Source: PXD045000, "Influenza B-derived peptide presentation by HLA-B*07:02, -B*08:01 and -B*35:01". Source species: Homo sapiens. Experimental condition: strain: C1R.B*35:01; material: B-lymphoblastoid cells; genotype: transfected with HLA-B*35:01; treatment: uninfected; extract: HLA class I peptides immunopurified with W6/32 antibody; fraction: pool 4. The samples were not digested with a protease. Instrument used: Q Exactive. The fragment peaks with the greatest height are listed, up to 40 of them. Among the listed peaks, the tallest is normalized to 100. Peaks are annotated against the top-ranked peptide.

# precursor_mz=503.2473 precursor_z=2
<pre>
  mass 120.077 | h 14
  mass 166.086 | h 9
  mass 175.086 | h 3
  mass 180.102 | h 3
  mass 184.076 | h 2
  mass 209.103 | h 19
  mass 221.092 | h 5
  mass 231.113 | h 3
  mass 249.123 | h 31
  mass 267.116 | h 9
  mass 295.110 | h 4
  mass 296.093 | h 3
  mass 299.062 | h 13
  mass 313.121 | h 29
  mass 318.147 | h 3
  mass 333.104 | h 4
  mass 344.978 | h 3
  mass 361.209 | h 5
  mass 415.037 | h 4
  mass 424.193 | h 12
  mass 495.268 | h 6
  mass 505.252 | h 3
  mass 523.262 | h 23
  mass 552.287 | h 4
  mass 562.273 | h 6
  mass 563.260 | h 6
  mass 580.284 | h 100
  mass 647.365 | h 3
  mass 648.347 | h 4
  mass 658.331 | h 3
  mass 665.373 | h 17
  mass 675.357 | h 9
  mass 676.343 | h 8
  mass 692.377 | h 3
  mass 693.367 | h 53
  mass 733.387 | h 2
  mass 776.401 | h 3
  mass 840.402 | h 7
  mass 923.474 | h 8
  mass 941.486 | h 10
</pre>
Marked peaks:
- y1, 166.086
- y2, 313.121
- b2, 209.103
- b4, 424.193
- b5, 523.262
- b6, 580.284
- b7, 693.367
- b8, 840.402
- y2-CH4SO, 249.123
- y2-H2O, 295.110
- y7-CH4SO, 733.387
- b5-H2O, 505.252
- b6-H2O, 562.273
- b6-NH3, 563.260
- b7-H2O, 675.357
- b7-NH3, 676.343
- b8-CH4SO, 776.401
- a5, 495.268
- a6, 552.287
- a7, 665.373
- internal-GIM[Oxidation], 318.147
Call: HATNVGIM[Oxidation]F
How sure: very high
Theoretical neutral mass: 1004.4750 Da
Explained intensity: 78%
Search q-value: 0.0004
Protein's organism: Homo sapiens
Stretches of unproven order: H1-A2, T3-N4